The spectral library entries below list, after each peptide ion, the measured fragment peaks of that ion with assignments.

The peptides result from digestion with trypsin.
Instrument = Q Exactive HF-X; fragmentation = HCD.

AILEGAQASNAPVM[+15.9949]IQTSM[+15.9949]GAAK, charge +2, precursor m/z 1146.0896
147.115 0.05 y1
157.136 0.10 a2
185.131 0.22 b2
200.106 0.06 int(AQ)
218.153 0.11 y2
243.137 0.14 int(LE)
257.128 0.09 int(GAQ)
298.216 0.17 b3
300.159 0.12 int(LEG)
328.165 0.07 int(GAQA)
344.163 0.05 int(ASNA)
346.213 0.18 y4
368.160 0.07
371.197 0.11 int(LEGA)
386.172 0.09 int(EGAQ)
399.266 0.05 a4
424.223 0.07
427.260 0.12 b4
439.199 0.08
442.235 0.19
455.195 0.08
484.283 0.11 b5
493.250 0.11 y5
499.256 0.11
510.306 0.06
516.284 0.06 y6-CH4SO
527.325 0.15 a6
537.311 0.06 b6-H2O
555.322 0.31 b6
570.295 0.13
572.352 0.07
580.283 0.22 y6
600.281 0.11
617.335 0.07 y7-CH4SO
641.340 0.11
681.332 0.31 y7
683.381 0.24 b7
729.330 0.07
736.413 0.07 b8-H2O
754.421 0.34 b8
792.366 0.07 y8-NH3
809.393 0.31 y8
823.442 0.06 b9-H2O
841.454 0.09 b9
842.421 0.11
922.477 0.16 y9
937.485 0.07 b10-H2O
955.498 0.09 b10
1005.512 0.09 y10-CH4SO
1008.522 0.07 b11-H2O
1009.514 0.13 b11-NH3
1026.534 0.52 b11
1069.516 0.17 y10
1137.633 0.12
1201.640 0.54 y12-CH4SO
1265.639 1.00 y12
1272.676 0.14 y13-CH4SO
1336.677 0.25 y13
1386.720 0.10 y14-CH4SO
1450.721 0.16 y14
1473.755 0.18 y15-CH4SO
1537.755 0.29 y15
1544.797 0.11 y16-CH4SO
1608.795 0.19 y16
How sure: confident, 99%

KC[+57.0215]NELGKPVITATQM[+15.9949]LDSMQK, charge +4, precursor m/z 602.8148
101.073 0.27 Q immonium
120.083 0.13
129.104 1.00 y1-H2O
130.088 0.23 y1-NH3
136.078 0.22
147.115 0.48 y1
157.099 0.52
157.136 0.33
159.094 0.55
169.135 0.19
185.094 0.35
185.131 0.47
186.125 0.15
197.131 0.23
200.142 0.71
228.137 0.40
235.112 0.38
243.137 0.12
258.147 0.12 y2-NH3
263.107 0.14
310.181 0.64
341.226 0.12
367.201 0.18
371.175 0.17
471.270 0.12
471.601 0.13 b13 3+
488.766 0.22
493.251 0.30 y4
501.763 0.15
556.251 0.13
558.802 0.38
570.324 0.19 b10 2+
591.301 0.12
593.320 0.12
593.818 0.20
594.309 0.16
608.278 0.37 y5
611.842 0.13 b11-H2O 2+
619.304 0.19
620.848 0.13 b11 2+
623.323 0.14
645.311 0.17 b5
648.380 0.58
656.364 0.20 b12 2+
697.886 0.13 b13-H2O 2+
702.334 0.11 b6
716.355 0.21
721.361 0.39 y6
733.396 0.15
734.395 0.18
754.335 0.18
772.897 0.18
791.379 0.19
804.402 0.13 y7-CH4SO
830.425 0.13 b7
833.461 0.56
863.441 0.23
868.400 0.30 y7
896.446 0.41
906.404 0.30
975.523 0.14
976.524 0.49
1019.520 0.58
1090.529 0.12
How sure: confident, 99%

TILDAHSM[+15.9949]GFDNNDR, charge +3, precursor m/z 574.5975
101.073 0.04
104.055 0.02 M immonium
110.073 0.04 H immonium
129.104 0.06
142.124 0.02
147.115 0.05
173.131 0.10
175.121 0.07 y1
179.051 0.05
186.126 0.02
187.147 0.48 a2
199.183 0.03
201.126 0.04
204.137 0.07
209.107 0.02
213.090 0.03
215.142 0.09 b2
227.178 0.07
250.089 0.07
270.112 0.05
305.186 0.11
325.153 0.02
326.248 0.05
339.208 0.02
343.167 0.02
344.199 0.04
349.159 0.05
353.150 0.08
359.245 0.14
362.208 0.45
371.160 0.14
392.160 0.03
409.226 0.03
410.171 0.06 y7-H2O 2+
410.240 0.03
428.182 0.07
428.254 0.02
431.231 0.14
437.221 0.03
441.214 0.04
446.194 0.51
459.223 0.11
460.210 0.02
477.236 0.34
495.258 0.02
518.236 0.03 y4
520.259 0.03
531.294 0.03
538.268 0.10
556.279 1.00
556.356 0.03
586.326 0.02
604.747 0.04 y10 2+
640.263 0.05 y11 2+
687.379 0.02
697.783 0.03 y12 2+
713.321 0.02
722.326 0.06 y13-CH4SO 2+
745.314 0.02 y13-H2O 2+
754.324 0.13 y13 2+
837.359 0.03 y7
947.480 0.03
1007.428 0.04 y9-CH4SO
1071.426 0.04 y9
How sure: confident, 99%